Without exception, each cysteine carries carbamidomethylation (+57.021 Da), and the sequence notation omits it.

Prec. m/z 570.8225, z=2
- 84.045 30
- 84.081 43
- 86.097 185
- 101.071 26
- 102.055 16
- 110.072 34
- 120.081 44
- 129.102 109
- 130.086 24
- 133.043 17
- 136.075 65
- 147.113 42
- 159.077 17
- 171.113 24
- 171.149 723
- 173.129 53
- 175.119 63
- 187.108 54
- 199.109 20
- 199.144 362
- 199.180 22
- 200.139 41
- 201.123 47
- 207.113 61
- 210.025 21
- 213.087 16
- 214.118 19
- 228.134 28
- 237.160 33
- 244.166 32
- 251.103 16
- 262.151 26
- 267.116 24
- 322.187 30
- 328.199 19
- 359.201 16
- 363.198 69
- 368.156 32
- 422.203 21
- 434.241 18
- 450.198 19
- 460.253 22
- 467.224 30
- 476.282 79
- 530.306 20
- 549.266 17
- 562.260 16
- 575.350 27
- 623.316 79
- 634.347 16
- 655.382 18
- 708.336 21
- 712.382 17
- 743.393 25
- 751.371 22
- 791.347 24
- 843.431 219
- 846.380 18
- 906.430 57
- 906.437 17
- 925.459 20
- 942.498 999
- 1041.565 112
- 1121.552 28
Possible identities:
* VVVD[-18.0106]GNVITSR (85%)
* anything else (15%)
Modified residues: dehydration on D4; Monoisotopic mass: 1139.6299 Da; Error: +0.5 ppm; Share of listed intensity explained: 66%; Neutral mass: 1139.630 Da; Residues whose order the peaks leave open: D4-N6
Fragment assignments: 175.119 [y1], 262.151 [y2], 363.198 [y3], 476.282 [y4], 575.350 [y5], 843.431 [y8], 942.498 [y9], 1041.565 [y10], 199.144 [b2], 434.241 [b5-H2O], 549.266 [b6-NH3], 171.149 [a2], 214.118 [internal NV], 368.156 [internal VD[-18.0106]GN], 86.097 [immonium L/I]

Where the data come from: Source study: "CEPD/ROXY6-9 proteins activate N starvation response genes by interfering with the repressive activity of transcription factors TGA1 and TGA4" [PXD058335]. This one is from Arabidopsis thaliana. Proximity labeling (TurboID) was used to identify proteins near the glutaredoxin-like protein ROXY9/CEPD in Arabidopsis roots, to understand how CEPDs activate nitrogen starvation response genes through TGA1/TGA4 transcription factors. Roots from UBQ10:HA2-TurboID-ROXY9 lines (cepd quadruple mutant background) and a UBQ10:HA2-TurboID control line, grown under full-nutrition or full-to-low nitrogen transfer regimes, were biotin-labeled in 4 independent experiments. Sample conditions: strain: Col-0; material: root; treatment: biotin 150 µM, 1 h; extract: streptavidin pull-down of biotinylated proteins. The sample was digested using trypsin. Instrument: Q Exactive HF. Peaks come from MaxQuant's processed lists, in which most multiply charged fragments are given as 1+.